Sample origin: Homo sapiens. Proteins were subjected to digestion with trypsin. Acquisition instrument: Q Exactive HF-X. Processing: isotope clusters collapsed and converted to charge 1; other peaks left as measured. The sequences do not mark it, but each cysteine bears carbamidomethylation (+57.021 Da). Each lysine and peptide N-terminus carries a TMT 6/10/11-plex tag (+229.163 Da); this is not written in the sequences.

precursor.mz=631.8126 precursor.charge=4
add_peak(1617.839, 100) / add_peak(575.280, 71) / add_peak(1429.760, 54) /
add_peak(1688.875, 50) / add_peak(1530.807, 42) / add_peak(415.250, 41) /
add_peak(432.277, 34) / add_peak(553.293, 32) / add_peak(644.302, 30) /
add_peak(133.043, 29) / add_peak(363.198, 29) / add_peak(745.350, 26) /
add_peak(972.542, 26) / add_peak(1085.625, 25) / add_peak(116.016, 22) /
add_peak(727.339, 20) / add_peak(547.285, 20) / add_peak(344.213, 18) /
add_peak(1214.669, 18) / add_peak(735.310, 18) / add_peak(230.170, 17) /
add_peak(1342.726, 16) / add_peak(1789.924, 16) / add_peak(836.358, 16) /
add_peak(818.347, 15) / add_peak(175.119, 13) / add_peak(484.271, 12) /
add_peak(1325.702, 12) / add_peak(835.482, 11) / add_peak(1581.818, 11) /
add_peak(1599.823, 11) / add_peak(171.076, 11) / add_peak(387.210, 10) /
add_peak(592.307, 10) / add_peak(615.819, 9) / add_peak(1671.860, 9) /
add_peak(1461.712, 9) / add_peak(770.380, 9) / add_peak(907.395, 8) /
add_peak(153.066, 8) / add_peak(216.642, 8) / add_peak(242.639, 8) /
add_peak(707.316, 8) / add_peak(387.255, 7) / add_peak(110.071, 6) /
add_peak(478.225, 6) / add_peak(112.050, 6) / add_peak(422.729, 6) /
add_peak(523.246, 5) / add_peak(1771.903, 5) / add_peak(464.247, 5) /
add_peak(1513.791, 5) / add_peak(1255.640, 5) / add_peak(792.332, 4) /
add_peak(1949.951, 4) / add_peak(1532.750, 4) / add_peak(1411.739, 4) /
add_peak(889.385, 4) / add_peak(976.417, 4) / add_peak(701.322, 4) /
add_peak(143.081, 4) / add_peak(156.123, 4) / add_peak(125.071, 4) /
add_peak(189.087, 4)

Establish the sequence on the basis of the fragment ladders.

A precursor at m/z 631.8126 with charge 4+ means a neutral mass of 2523.221 Da.

y fragments, read from the C-terminus, starting with one water and one proton (19.018):
y1 175.119: +156.101 = R
y3 363.198: +188.079 = possibly G + M, or S + T
y4 478.225: +115.027 = D
y5 835.482: +357.257 = K(+229.16)
y6 972.542: +137.060 = H
y7 1085.625: +113.083 = L/I
y8 1214.669: +129.044 = E
y9 1342.726: +128.057 = Q
y10 1429.760: +87.034 = S
y11 1530.807: +101.047 = T
y12 1617.839: +87.032 = S
y13 1688.875: +71.036 = A
y14 1789.924: +101.049 = T
y15 1949.951: +160.027 = C(+57.02)
From the final y ion to the whole peptide (MH+): 574.28 = a gap, left open

b series, read from the N-terminus, starting from a proton (1.007):
b1 344.213: +343.206 = N with the terminal +229.16
b2 415.250: +71.037 = A
b3 575.280: +160.030 = C(+57.02)
b4 735.310: +160.030 = C(+57.02)
b5 836.358: +101.048 = T
b6 907.395: +71.037 = A

Result: NACCTASTSQELHKD[188.079]R, incomplete where a mass is shown. L is written for L/I.

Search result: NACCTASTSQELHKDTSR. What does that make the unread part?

TS weighs 188.080, for the gap of 188.079.
Total: 2523.221 Da calculated, 2523.221 Da from the precursor.

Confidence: very high
Assignments: 110.071: imm. H | 133.043: imm. C(cam) | 171.076: ST-H2O internal | 175.119: y1+ | 189.087: ST internal | 230.170: whole tag | 344.213: b1+ | 363.198: y3+ | 387.255: a2+ | 415.250: b2+ | 478.225: y4+ | 547.285: a3+ | 575.280: b3+ | 707.316: a4+ | 735.310: b4+ | 818.347: b5-H2O+ | 835.482: y5+ | 836.358: b5+ | 889.385: b6-H2O+ | 907.395: b6+ | 972.542: y6+ | 976.417: b7-H2O+ | 1085.625: y7+ | 1214.669: y8+ | 1325.702: y9-NH3+ | 1342.726: y9+ | 1411.739: y10-H2O+ | 1429.760: y10+ | 1513.791: y11-NH3+ | 1530.807: y11+ | 1599.823: y12-H2O+ | 1617.839: y12+ | 1671.860: y13-NH3+ | 1688.875: y13+ | 1771.903: y14-H2O+ | 1789.924: y14+ | 1949.951: y15+